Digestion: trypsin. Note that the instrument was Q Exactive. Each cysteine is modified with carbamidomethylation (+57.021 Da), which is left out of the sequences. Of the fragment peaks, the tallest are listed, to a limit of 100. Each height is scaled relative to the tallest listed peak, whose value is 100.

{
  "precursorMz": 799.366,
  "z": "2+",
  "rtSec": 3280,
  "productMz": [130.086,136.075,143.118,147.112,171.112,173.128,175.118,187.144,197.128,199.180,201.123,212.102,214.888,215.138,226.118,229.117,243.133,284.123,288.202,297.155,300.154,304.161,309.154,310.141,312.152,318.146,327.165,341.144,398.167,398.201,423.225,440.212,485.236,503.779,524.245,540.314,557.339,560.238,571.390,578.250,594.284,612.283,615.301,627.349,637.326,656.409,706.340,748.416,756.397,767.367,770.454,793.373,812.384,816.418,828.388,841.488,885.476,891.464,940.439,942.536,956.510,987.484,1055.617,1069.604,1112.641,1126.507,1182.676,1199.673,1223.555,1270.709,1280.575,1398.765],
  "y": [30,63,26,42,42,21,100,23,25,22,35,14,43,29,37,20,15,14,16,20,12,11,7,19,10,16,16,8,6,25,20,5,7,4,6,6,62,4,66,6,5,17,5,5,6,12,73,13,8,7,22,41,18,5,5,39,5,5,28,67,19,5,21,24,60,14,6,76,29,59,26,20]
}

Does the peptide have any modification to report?
Yes, it is modified: oxidation on M3 and dioxidation on M14.

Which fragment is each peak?
| m/z | ion |
|---|---|
| 147.112 | y1 +K |
| 310.141 | y2 +M[Dioxidation] |
| 423.225 | y3 +L |
| 706.340 | y6 +PGE |
| 793.373 | y7 +S |
| 940.439 | y8 +F |
| 1126.507 | y10 +GE |
| 1223.555 | y11 +P |
| 612.283 | y11++ |
| 1280.575 | y12 +G |
| 171.112 | b2 +IG |
| 318.146 | b3 +M[Oxidation] |
| 130.086 | y1-NH3 |
| 594.284 | b7-CH4SO |
| 828.388 | b9-CH4SO |
| 143.118 | a2 |
| 767.367 | p-CH4SO++ |
| 212.102 | internal GPG |
| 284.123 | internal PGE |
| 300.154 | internal GEL |
| 341.144 | internal GPGE |
| 560.238 | internal PGELM[Dioxidation] |

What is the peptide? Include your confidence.
IGM[Oxidation]GPGEFSPGELM[Dioxidation]K [90%]